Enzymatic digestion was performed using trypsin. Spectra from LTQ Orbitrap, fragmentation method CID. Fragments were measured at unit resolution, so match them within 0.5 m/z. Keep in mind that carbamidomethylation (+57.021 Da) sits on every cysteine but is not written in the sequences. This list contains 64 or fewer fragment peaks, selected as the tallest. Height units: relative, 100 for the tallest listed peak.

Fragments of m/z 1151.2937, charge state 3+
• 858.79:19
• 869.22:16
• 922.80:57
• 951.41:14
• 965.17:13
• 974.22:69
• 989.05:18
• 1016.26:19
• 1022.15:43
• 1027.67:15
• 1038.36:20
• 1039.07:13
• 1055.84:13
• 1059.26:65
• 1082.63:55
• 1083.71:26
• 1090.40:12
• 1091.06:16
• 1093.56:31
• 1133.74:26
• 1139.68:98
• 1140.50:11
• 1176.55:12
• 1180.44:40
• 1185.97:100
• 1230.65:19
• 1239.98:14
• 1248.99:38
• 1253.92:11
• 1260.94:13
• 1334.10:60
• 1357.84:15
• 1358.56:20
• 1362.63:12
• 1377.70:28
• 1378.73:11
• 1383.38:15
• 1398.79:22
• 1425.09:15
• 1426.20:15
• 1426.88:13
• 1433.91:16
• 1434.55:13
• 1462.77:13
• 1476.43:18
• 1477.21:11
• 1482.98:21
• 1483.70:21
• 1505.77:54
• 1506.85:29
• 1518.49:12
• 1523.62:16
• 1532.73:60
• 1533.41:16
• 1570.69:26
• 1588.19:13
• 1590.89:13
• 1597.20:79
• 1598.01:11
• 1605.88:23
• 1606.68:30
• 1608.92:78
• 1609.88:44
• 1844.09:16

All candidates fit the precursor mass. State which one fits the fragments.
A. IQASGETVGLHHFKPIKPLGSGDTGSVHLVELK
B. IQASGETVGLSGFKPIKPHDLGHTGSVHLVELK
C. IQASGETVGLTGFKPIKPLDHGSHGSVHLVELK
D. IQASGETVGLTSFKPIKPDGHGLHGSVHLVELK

Selected: A, IQASGETVGLHHFKPIKPLGSGDTGSVHLVELK. b and y ion matches: 28 for A, 16 for B, 11 for C and 13 for D.

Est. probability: 0.99
Fragment annotation: 1082.63 y10, 1398.79 y14, 1608.92 y16, 869.22 y17^2, 974.22 y19^2, 1038.36 y20^2, 1180.44 y22^2, 1248.99 y23^2, 1334.10 y25^2, 1383.38 y26^2, 1433.91 y27^2, 1570.69 y30^2, 1605.88 y31^2, 1093.56 b11, 1230.65 b12, 1377.70 b13, 1505.77 b14, 858.79 b16^2, 1844.09 b17, 1027.67 b19^2, 1185.97 b23^2, 1357.84 b27^2, 1482.98 b29^2, 1532.73 b30^2, 1022.15 b30^3, 1597.20 b31^2, 1590.89 y16-H2O, 965.17 y19-H2O^2, 922.80 b17^2 or y26^3, 1083.71 y10 M+1, 1378.73 b13 M+1, 1506.85 b14 M+1, 1609.88 y16 M+1